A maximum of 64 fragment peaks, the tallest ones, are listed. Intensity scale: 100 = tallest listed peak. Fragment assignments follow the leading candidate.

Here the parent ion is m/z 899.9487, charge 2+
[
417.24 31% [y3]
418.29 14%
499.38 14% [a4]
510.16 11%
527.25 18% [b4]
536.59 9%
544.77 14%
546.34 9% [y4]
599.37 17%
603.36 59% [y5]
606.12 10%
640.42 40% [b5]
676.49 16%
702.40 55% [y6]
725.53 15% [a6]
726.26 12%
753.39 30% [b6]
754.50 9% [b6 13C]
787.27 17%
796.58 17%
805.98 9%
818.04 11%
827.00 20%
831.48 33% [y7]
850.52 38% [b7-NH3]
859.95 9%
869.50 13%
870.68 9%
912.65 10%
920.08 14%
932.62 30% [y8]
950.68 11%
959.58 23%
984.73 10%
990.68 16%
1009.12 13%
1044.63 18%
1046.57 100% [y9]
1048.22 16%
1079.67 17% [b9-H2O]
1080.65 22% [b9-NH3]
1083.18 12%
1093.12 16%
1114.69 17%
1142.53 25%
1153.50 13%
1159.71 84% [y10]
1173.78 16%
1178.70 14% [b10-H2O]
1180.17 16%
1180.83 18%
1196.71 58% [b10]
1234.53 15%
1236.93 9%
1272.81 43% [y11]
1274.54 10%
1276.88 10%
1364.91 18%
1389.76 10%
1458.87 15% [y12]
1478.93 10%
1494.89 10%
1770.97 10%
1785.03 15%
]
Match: PGWWLLNTEVGENQR (99%)
Mods: none | Formula: C81H119N23O24 | Intensity explained: 56% | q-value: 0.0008 | Protein: Coagulation factor V (F5, P12259) | Taxon: Homo sapiens | Observed mass: 1797.883 Da

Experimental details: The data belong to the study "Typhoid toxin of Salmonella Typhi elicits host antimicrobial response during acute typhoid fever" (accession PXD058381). The biological source of the sample is Homo sapiens. Plasma immunodepleted of 14 abundant proteins (MARS-14), acetone precipitated, S-Trap trypsin digestion; nanoLC (125 min gradient, C18) on Orbitrap Elite, label-free quantification with MaxQuant. The sample: material: blood plasma, immunodepleted of 14 abundant proteins. Enzyme used for proteolysis: trypsin. These are CID spectra acquired on LTQ Orbitrap Elite. Expect fragment mass errors of up to 0.5 m/z.